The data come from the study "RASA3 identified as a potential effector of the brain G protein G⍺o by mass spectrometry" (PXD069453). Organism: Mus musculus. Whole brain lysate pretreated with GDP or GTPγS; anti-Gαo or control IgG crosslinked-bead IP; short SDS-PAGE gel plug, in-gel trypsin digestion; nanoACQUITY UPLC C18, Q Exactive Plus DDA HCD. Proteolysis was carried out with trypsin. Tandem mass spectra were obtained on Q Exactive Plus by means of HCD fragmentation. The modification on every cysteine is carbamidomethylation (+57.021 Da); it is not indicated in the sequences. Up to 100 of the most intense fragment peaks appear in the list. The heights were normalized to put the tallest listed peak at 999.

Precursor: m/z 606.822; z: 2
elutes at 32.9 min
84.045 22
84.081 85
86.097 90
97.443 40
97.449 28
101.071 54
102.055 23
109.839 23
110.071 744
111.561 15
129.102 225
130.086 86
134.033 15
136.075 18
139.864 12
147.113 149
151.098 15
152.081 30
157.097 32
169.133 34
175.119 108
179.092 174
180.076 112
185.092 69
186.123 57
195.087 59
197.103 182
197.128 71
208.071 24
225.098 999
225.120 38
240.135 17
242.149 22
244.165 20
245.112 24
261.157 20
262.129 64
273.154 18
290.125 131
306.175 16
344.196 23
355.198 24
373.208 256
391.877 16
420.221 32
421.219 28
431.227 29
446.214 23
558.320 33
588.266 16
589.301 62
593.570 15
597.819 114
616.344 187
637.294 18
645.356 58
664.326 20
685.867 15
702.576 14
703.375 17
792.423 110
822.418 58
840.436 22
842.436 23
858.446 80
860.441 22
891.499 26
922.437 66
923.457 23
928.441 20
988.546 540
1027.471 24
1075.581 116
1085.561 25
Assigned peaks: 147.113 (y1); 373.208 (y3); 558.320 (y5); 645.356 (y6); 792.423 (y7); 891.499 (y8); 988.546 (y9); 1075.581 (y10); 225.098 (b2); 421.219 (b4); 840.436 (b8); 129.102 (y1-H2O); 130.086 (y1-NH3); 355.198 (y3-H2O); 822.418 (b8-H2O); 197.103 (a2); 597.819 (p-H2O 2+); 157.097 (internal-SP-CO); 169.133 (internal-PV-CO); 185.092 (internal-SP); 186.123 (internal-GK); 197.128 (internal-PV); 273.154 (internal-SGK); 344.196 (internal-PVF); 420.221 (internal-FSGK); 431.227 (internal-SPVF); 616.344 (internal-PVFSGK); 84.045 (imm. E-H2O); 84.081 (imm. K-NH3); 102.055 (imm. E); 110.071 (imm. H)
Match: HSPVFSGKPEK, 99%
Molecular formula: C55H85N15O16
Theoretical neutral mass: 1211.6299 Da
Explained intensity: 73%
Source protein: Ankyrin-2 (Ank2, Q8C8R3)
Residues: 1827-1837
Observed mass: 1211.629 Da
Stretches of unproven order: G7-K8, P9-E10